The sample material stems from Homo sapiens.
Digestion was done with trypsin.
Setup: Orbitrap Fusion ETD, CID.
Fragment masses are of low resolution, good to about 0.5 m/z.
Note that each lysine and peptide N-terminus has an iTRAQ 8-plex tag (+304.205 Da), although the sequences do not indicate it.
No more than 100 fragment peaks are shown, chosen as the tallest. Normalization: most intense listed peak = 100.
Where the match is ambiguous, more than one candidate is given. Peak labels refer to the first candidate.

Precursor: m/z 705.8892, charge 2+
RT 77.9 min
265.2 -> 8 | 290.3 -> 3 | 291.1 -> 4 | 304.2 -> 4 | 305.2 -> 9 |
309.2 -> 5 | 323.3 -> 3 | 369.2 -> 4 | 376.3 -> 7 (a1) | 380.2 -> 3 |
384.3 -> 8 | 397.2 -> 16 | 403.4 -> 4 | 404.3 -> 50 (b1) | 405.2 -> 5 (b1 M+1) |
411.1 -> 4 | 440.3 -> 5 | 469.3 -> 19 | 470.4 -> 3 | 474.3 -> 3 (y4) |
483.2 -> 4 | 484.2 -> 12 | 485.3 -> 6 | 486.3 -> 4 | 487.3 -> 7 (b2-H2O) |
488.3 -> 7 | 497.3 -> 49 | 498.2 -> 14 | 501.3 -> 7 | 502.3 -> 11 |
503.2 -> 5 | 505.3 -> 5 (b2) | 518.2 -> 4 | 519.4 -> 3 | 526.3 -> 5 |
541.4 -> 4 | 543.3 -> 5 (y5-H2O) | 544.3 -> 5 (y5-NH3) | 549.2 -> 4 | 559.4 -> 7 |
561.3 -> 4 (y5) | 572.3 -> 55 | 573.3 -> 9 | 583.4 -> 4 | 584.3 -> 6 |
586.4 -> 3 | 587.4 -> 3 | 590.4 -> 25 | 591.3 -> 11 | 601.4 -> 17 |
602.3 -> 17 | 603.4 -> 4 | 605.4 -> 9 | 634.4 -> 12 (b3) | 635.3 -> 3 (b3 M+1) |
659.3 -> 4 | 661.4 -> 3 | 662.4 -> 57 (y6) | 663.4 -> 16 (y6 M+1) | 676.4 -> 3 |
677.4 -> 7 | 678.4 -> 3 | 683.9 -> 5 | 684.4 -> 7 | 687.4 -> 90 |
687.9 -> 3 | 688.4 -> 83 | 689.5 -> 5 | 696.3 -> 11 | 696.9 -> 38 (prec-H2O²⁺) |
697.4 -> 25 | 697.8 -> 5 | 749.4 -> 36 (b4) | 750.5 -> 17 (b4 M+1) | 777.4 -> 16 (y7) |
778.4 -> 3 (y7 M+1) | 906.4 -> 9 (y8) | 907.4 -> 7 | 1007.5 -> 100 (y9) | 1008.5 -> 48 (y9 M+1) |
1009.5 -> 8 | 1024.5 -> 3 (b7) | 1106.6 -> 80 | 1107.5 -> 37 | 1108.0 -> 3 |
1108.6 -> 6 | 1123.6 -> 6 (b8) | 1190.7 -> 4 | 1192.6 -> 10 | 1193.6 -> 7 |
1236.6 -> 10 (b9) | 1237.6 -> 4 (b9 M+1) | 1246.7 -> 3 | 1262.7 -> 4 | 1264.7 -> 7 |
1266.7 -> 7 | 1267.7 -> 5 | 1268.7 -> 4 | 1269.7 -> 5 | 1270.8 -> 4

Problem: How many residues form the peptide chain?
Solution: Number of residues: 10.

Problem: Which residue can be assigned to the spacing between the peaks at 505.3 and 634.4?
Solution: The residue mass of glutamate (E) is 129.0, which matches the gap of 129.1.

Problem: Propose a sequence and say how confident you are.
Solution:
  VTEDTSSVLR | confident, 99%

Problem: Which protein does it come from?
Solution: Propionyl-CoA carboxylase alpha chain, mitochondrial (PCCA, P05165), residues 654 to 663.

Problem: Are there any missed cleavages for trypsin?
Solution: The peptide contains none.

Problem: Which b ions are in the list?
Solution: b1, b2, b3, b4, b7, b8 and b9.